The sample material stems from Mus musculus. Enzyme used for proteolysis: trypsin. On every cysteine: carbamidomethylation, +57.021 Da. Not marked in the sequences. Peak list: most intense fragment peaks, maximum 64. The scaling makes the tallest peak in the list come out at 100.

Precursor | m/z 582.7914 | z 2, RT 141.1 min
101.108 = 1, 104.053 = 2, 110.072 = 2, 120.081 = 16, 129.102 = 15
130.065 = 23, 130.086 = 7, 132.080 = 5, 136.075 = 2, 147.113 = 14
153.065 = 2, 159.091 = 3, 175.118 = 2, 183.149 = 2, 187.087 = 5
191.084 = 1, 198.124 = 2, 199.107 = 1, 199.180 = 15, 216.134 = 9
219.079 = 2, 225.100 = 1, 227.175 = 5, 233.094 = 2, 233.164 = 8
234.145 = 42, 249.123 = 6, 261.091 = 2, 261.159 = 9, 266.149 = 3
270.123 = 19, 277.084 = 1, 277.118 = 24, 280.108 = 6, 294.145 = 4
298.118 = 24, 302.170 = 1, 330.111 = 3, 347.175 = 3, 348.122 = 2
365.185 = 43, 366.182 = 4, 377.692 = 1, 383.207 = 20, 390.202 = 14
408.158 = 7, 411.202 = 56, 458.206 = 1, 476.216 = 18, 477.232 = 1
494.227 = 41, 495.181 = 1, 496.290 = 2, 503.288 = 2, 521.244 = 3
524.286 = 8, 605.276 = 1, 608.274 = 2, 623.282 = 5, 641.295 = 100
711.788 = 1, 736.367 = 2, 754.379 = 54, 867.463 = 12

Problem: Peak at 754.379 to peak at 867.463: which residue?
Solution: Gap: 113.084 | Match: leucine or isoleucine (L/I) | Residue mass: 113.084

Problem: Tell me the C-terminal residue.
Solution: It is lysine (K).

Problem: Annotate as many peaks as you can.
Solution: 101.108 is imm. K, 104.053 is imm. M, 120.081 is imm. F, 129.102 is y1-H2O, 130.086 is y1-NH3, 147.113 is y1, 159.091 is imm. W, 191.084 is internal-MS-CO, 199.180 is internal-LL-CO, 216.134 is y2-H2O, 219.079 is internal-MS, 227.175 is internal-LL, 233.094 is internal-EM-CO, 233.164 is internal-LF-CO, 234.145 is y2, 249.123 is internal-FE-CO, 261.091 is internal-EM, 261.159 is internal-LF, 270.123 is a2, 277.118 is internal-FE, 280.108 is b2-H2O, 298.118 is b2, 330.111 is internal-EMS-H2O, 347.175 is y3-H2O, 348.122 is internal-EMS, 365.185 is y3, 377.692 is y6++, 383.207 is a3, 390.202 is internal-LFE, 408.158 is internal-FEM, 411.202 is b3, 476.216 is y4-H2O, 494.227 is y4, 496.290 is a4, 503.288 is internal-LLFE, 521.244 is internal-LFEM, 524.286 is b4, 623.282 is y5-H2O, 641.295 is y5, 736.367 is y6-H2O, 754.379 is y6, 867.463 is y7

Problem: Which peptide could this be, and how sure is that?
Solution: (-17.03)-QWLLFEMSK
Est. probability: 0.99

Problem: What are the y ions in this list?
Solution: y1, y2, y3, y4, y5, y6 and y7.